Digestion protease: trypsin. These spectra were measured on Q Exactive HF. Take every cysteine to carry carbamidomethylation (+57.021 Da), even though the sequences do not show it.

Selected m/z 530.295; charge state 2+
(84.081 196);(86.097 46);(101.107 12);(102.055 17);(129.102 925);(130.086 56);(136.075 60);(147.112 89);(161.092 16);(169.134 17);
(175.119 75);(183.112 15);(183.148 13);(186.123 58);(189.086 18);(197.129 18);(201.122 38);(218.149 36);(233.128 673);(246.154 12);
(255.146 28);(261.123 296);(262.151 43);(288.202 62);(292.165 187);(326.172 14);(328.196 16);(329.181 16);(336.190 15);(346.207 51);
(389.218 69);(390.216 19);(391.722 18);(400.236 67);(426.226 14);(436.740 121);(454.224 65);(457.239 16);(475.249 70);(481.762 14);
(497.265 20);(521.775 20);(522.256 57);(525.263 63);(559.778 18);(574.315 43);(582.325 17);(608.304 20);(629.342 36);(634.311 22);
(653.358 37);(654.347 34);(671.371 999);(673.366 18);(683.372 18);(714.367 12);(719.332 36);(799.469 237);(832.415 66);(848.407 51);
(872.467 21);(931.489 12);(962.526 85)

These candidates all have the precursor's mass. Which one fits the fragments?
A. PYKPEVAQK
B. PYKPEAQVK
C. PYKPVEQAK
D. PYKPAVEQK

PYKPVEQAK, listed as C. How many b and y ions match? 12 for A, 11 for B, 14 for C and 11 for D.

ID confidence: confident
Assignments:
84.08,imm. K-NH3
101.11,imm. K
102.06,imm. E
129.10,y(1)-H2O
130.09,y(1)-NH3
136.08,imm. Y
147.11,y(1)
169.13,int PV-CO
197.13,int PV
201.12,y(2)-NH3
218.15,y(2)
233.13,a(2)
261.12,b(2)
292.17,int YK
326.17,int PVE
328.20,y(3)-H2O
329.18,y(3)-NH3
336.19,y(6)(2+)
346.21,y(3)
389.22,b(3)
391.72,y(7)-NH3(2+)
400.24,y(7)(2+)
454.22,int PVEQ
457.24,b(8)(2+)
475.25,y(4)
481.76,y(8)(2+)
521.78,p-NH3(2+)
525.26,int PVEQA
574.32,y(5)
653.36,y(6)-H2O
654.35,y(6)-NH3
671.37,y(6)
799.47,y(7)
962.53,y(8)